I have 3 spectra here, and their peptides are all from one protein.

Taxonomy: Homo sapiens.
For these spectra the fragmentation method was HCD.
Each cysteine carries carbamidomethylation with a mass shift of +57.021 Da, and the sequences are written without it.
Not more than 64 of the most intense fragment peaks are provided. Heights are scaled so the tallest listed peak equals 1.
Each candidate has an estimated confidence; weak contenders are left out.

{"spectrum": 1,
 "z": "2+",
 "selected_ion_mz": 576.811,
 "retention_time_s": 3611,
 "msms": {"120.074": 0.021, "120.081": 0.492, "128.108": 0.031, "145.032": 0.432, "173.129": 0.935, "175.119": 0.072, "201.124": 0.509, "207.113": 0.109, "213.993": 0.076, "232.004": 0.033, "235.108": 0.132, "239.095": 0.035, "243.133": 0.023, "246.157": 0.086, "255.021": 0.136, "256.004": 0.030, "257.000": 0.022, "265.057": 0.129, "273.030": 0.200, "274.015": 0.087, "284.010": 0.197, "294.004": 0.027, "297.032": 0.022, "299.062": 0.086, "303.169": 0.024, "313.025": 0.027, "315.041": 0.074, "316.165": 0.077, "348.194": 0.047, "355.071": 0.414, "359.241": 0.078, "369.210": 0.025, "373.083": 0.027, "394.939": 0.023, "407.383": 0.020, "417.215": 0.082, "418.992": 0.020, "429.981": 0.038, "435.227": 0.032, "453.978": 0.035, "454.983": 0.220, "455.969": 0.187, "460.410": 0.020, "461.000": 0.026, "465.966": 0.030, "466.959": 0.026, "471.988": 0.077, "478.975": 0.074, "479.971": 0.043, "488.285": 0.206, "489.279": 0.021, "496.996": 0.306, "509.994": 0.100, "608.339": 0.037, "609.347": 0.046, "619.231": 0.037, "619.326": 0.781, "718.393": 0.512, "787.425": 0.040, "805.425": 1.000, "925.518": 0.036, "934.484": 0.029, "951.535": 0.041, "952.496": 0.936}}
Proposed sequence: SLFSVMELAR
Est. probability: 99%
Other candidates: n/a
Labelled peaks: immonium F = 120.081; a2 = 173.129; y1 = 175.119; b2 = 201.124; internal FS-CO = 207.113; internal FS = 235.108; internal EL = 243.133; y2 = 246.157; b3 = 348.194; y3 = 359.241; b4-H2O = 417.215; b4 = 435.227; y4 = 488.285; y5 = 619.326; y6 = 718.393; y7-H2O = 787.425; y7 = 805.425; y8-H2O = 934.484; y8 = 952.496

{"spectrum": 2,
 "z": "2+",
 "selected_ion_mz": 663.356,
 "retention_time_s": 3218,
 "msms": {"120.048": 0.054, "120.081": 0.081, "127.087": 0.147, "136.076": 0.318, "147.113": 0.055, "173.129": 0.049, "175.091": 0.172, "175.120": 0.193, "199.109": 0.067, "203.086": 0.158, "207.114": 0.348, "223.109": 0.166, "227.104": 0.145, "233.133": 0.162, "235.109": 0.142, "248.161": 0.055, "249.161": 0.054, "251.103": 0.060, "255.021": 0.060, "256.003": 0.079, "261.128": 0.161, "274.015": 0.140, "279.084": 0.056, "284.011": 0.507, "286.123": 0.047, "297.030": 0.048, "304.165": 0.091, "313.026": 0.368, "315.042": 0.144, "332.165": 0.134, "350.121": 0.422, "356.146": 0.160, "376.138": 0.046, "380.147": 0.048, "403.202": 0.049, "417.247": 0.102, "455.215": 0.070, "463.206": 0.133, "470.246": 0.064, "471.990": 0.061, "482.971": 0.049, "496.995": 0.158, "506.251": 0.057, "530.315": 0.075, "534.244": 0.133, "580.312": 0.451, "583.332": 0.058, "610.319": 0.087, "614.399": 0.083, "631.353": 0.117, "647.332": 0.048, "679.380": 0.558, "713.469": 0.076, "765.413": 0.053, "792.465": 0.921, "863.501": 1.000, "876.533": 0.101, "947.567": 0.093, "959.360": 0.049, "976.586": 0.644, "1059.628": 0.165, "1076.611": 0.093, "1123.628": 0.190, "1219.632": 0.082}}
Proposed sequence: AMM(+15.99)LALVYIER
Est. probability: 99%
Other candidates: n/a
Labelled peaks: immonium Y = 136.076; a2 = 175.091; y1 = 175.120; b2 = 203.086; internal M(+15.99)L-CO = 233.133; internal M(+15.99)L = 261.128; internal MM(+15.99) = 279.084; b3-CH4SO = 286.123; y2 = 304.165; internal M(+15.99)LA = 332.165; b3 = 350.121; y3 = 417.247; b4 = 463.206; b5-CH4SO = 470.246; a5 = 506.251; b5 = 534.244; y4 = 580.312; b6-CH4SO = 583.332; precursor-CH4SO++ = 631.353; b6 = 647.332; y5 = 679.380; y6 = 792.465; y7 = 863.501; y8 = 976.586; y9-CH4SO = 1059.628; y9 = 1123.628

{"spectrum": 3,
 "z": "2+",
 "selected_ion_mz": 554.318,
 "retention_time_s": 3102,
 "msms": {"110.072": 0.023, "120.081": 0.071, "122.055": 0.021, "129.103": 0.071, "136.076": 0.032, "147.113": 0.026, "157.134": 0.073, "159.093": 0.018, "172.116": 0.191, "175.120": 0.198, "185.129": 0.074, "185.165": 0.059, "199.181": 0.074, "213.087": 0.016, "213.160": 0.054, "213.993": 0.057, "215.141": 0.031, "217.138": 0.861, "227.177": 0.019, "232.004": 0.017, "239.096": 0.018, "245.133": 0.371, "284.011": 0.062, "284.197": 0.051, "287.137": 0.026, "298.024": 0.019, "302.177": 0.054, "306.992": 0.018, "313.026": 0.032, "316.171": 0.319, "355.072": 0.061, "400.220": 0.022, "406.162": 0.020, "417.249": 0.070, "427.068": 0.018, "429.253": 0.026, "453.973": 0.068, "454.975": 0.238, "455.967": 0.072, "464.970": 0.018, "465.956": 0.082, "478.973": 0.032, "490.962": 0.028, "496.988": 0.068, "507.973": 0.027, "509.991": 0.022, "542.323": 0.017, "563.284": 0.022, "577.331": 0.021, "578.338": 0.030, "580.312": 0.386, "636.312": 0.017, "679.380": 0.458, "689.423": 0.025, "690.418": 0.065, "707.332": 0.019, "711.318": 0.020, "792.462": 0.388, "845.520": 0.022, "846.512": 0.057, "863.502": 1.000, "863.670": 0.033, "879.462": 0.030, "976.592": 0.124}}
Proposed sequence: MLALVYIER
Est. probability: 99%
Other candidates: n/a
Labelled peaks: immonium Y = 136.076; internal LA-CO = 157.134; y1 = 175.120; internal LA = 185.129; internal LV-CO = 185.165; internal LV = 213.160; a2 = 217.138; b2 = 245.133; internal ALV = 284.197; y2-NH3 = 287.137; b3 = 316.171; y3-NH3 = 400.220; y3 = 417.249; b4 = 429.253; y4-NH3 = 563.284; y4 = 580.312; y5 = 679.380; y6 = 792.462; y7 = 863.502; y8 = 976.592

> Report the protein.
Protein CNPPD1 (CNPPD1, Q9BV87).

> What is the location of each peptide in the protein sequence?
AMMLALVYIER (95-105), MLALVYIER (97-105), SLFSVMELAR (393-402).

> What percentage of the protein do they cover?
They account for 21 of the protein's 410 residues (5%).